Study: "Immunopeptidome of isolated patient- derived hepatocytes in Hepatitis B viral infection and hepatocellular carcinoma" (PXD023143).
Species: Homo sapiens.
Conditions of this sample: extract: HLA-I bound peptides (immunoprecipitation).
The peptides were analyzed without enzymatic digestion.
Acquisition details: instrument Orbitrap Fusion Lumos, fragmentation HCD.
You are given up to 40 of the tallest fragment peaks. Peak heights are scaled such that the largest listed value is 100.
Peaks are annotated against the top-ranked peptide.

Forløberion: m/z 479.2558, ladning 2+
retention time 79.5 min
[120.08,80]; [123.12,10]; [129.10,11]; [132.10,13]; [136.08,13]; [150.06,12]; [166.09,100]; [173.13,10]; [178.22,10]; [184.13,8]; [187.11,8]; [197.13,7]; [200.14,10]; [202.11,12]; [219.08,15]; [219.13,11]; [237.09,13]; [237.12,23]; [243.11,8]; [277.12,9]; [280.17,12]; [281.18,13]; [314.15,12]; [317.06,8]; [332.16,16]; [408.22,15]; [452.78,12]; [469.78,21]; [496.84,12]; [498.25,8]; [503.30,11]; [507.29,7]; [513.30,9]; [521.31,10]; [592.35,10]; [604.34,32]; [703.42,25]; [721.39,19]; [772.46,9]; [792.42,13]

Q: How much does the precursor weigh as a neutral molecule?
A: 956.497 Da, calculated as (m/z − 1.00728) × 2.

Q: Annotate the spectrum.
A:
y1	166.09
y2	237.12
b4	408.22
b5	521.31
b6	592.35
b7	721.39
b8	792.42
b5-H2O	503.30
int. AK	200.14
imm(F)	120.08

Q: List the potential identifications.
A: [-17.0265]-QPAKLAEAF
Posterior probability: 0.99